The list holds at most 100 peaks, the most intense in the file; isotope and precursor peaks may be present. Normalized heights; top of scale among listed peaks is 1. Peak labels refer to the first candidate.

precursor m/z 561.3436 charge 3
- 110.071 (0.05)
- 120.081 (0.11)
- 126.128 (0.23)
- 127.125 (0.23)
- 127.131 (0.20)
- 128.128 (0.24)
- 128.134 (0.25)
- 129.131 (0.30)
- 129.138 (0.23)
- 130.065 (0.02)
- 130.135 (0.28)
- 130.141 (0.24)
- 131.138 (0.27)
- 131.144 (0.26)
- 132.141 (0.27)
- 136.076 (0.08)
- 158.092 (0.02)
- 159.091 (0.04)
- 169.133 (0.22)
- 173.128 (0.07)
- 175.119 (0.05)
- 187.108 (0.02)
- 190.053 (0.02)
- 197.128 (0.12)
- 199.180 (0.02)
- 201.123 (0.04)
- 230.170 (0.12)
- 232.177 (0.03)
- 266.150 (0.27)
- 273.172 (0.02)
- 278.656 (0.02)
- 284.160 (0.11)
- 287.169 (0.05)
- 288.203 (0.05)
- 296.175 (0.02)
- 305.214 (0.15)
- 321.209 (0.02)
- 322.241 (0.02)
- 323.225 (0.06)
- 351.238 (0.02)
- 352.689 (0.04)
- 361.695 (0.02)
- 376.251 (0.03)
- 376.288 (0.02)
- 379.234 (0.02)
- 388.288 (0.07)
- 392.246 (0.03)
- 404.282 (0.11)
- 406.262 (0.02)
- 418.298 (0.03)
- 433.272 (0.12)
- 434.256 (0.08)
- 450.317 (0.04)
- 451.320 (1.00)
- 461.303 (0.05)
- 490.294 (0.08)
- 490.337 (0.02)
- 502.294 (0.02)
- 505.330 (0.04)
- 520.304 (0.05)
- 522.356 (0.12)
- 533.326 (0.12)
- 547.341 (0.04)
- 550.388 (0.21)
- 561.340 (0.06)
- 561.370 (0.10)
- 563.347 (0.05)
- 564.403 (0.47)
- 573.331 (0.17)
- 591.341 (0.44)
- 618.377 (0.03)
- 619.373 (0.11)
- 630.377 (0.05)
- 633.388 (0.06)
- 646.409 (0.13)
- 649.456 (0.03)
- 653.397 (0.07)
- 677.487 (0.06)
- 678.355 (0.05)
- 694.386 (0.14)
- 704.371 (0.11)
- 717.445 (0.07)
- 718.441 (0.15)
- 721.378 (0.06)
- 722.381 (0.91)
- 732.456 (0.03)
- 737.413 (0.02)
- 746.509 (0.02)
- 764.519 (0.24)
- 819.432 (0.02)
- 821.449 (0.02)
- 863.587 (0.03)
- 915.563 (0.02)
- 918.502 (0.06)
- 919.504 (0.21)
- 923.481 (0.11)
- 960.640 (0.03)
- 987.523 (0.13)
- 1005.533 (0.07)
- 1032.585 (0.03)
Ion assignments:
mz,ion
451.320,y1
564.403,y2
677.487,y3
764.519,y4
863.587,y5
960.640,y6
433.272,b1
490.294,b2
591.341,b3
722.381,b4
819.432,b5
918.502,b6
1005.533,b7
746.509,y4-H2O
573.331,b3-H2O
704.371,b4-H2O
987.523,b7-H2O
563.347,a3
694.386,a4
561.340,parent 3+
169.133,internal PV-CO
173.128,internal SL-CO
187.108,internal VS
197.128,internal PV
201.123,internal SL
266.150,internal PVS-H2O
284.160,internal PVS
305.214,intact tag
126.128,reporter
127.125,reporter
127.131,reporter
128.128,reporter
128.134,reporter
129.131,reporter
129.138,reporter
130.135,reporter
130.141,reporter
131.138,reporter
131.144,reporter
132.141,reporter
Peptide call: (tmtpro)-QGTMPVSLLK(tmtpro) [confident, 99%]
Mods: a TMTpro tag on the N-terminus and a TMTpro tag on K10
Chemical formula: C63[13C]14H134N14[15N]4O20S
Calculated mass: 1681.0094 Da
Share of listed intensity explained: 71%
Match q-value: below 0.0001
Protein match: Nucleoporin Nup43 (Nup43, P59235)

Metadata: The sample was sourced from Mus musculus. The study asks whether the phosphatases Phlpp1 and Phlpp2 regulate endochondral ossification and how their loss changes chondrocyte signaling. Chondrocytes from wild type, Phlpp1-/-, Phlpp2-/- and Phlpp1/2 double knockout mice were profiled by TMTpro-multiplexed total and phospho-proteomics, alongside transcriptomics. The peptides result from digestion with trypsin. Instrument for these spectra: Orbitrap Fusion Lumos.